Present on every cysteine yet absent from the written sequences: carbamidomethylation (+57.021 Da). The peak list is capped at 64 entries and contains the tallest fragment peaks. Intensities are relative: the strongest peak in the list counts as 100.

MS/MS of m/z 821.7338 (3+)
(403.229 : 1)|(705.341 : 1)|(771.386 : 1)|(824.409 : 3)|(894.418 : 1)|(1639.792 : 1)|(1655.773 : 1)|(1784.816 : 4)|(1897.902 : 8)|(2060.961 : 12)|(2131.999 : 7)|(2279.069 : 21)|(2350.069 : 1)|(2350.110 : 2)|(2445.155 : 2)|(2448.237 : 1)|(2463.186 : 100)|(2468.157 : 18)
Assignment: LAFAYLEDLHSEFDEQHGK(+86.04)K
Match confidence: 0.30
Close rivals: none found
Peak labels: 1655.77 [y13], 1784.82 [y14], 1897.90 [y15], 2060.96 [y16], 2132.00 [y17], 2279.07 [y18], 2350.11 [y19], 2463.19 [parent]

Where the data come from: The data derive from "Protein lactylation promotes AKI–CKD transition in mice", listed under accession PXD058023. Sampled organism(s): Mus musculus. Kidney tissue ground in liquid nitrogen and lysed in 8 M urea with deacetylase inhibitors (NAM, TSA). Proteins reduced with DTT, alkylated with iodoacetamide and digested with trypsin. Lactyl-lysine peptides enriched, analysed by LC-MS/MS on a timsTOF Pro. Sample details: material: kidney. Protein cleavage by trypsin. Instrument of acquisition: timsTOF Pro. These are deconvoluted peaks, so an ion of higher charge, the precursor included, can appear at its 1+ m/z.